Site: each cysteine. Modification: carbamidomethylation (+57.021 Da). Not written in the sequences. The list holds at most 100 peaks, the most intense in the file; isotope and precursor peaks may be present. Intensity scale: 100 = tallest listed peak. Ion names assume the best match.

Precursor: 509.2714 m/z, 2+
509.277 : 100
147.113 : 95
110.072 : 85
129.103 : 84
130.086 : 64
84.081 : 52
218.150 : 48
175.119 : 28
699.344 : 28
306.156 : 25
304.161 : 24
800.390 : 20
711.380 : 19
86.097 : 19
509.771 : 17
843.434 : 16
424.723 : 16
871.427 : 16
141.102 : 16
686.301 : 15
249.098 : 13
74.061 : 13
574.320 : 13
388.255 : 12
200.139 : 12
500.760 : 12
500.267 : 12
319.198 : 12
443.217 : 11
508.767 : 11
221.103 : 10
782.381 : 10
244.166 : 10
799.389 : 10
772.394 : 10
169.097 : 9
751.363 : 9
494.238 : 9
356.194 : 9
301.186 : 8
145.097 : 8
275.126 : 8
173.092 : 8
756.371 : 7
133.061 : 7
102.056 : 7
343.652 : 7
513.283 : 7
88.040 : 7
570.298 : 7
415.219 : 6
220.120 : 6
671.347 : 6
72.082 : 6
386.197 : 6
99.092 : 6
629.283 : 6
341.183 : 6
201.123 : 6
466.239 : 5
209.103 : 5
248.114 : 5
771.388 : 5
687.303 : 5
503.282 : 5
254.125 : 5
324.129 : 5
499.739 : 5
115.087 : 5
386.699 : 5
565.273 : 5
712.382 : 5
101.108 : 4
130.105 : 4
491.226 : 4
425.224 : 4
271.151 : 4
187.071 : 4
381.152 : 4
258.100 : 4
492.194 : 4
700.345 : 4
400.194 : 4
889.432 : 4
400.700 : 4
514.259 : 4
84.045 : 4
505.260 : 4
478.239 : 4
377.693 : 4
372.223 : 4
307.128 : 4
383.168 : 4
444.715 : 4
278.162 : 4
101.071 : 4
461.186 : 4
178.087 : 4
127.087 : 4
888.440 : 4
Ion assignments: 74.061 = immonium T; 84.045 = immonium E-H2O; 84.081 = immonium K-NH3; 86.097 = immonium L/I; 101.108 = immonium K; 102.056 = immonium E; 129.103 = y1-H2O; 130.086 = y1-NH3; 130.105 = y1-H2O iso1; 147.113 = y1; 200.139 = y2-H2O; 201.123 = y2-NH3; 218.150 = y2; 254.125 = b2-NH3; 271.151 = b2; 301.186 = y3-H2O; 319.198 = y3; 383.168 = b3-NH3; 400.194 = b3; 500.267 = parent-H2O(2+); 500.760 = parent-NH3(2+); 505.260 = y5; 513.283 = b4; 570.298 = b5; 671.347 = a6; 699.344 = b6; 700.345 = b6 iso1; 772.394 = a7; 782.381 = b7-H2O; 800.390 = b7; 843.434 = a8; 871.427 = b8
Candidate: NRELGETAK
How sure: 99%
Competing matches: n/a
Modified residues: none | Molecular formula: C41H72N14O16 | Calculated mass: 1016.5251 Da | Precursor mass error: +3.1 ppm | Share of listed intensity explained: 46% | Bonds covered: 7 of 8 | Order taken from the database: N1-R2

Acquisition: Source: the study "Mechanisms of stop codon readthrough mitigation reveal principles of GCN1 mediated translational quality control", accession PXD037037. The study covers Caenorhabditis elegans and Homo sapiens. Digestion enzyme: trypsin. For these measurements the instrument was Q Exactive HF and fragmentation was done by HCD.